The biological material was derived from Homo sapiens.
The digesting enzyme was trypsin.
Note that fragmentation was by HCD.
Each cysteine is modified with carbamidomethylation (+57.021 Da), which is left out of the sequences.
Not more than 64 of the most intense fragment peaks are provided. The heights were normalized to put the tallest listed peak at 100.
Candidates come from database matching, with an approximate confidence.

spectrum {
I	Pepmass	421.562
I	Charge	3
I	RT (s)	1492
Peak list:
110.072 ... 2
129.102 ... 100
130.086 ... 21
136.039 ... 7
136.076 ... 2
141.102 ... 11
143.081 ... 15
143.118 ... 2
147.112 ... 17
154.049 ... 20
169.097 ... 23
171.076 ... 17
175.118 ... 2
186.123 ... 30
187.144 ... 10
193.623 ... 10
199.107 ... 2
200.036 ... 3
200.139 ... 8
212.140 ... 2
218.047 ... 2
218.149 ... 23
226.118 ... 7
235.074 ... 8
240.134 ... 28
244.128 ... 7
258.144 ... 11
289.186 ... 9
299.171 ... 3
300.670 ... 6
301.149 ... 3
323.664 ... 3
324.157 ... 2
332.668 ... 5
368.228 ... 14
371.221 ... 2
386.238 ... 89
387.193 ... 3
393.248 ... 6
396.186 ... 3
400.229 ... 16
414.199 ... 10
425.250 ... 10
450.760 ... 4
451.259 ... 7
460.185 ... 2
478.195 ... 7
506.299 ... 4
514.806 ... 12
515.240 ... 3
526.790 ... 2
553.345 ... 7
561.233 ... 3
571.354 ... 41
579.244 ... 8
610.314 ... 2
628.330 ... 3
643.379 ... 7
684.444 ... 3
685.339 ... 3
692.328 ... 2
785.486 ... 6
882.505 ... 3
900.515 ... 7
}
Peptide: SM[Oxidation]KDTLGKPAAK (confidence 99%)
PTMs: oxidation on M2
Monoisotopic mass: 1261.6700 Da
Bond coverage: 9 of 11
Protein: Protein O-glucosyltransferase 1 (POGLUT1, Q8NBL1)
Location: 244-255
Measured neutral mass: 1261.664 Da
Order not fixed by the main ion series: S1-M2, G7-K8
Matched peaks: 147.112 -> y1 +K, 218.149 -> y2 +A, 289.186 -> y3 +A, 386.238 -> y4 +P, 193.623 -> y4 2+, 571.354 -> y6 +GK, 684.444 -> y7 +L, 785.486 -> y8 +T, 393.248 -> y8 2+, 900.515 -> y9 +D, 450.760 -> y9 2+, 514.806 -> y10 2+ +K, 235.074 -> b2 +SM[Oxidation], 478.195 -> b4 +KD, 579.244 -> b5 +T, 692.328 -> b6 +L, 129.102 -> y1-H2O, 130.086 -> y1-NH3, 200.139 -> y2-H2O, 368.228 -> y4-H2O, 882.505 -> y9-H2O, 506.299 -> y10-NH3 2+, 171.076 -> b2-CH4SO, 299.171 -> b3-CH4SO, 414.199 -> b4-CH4SO, 460.185 -> b4-H2O, 561.233 -> b5-H2O, 628.330 -> b6-CH4SO, 400.229 -> prec-CH4SO 3+, 240.134 -> int(PAA)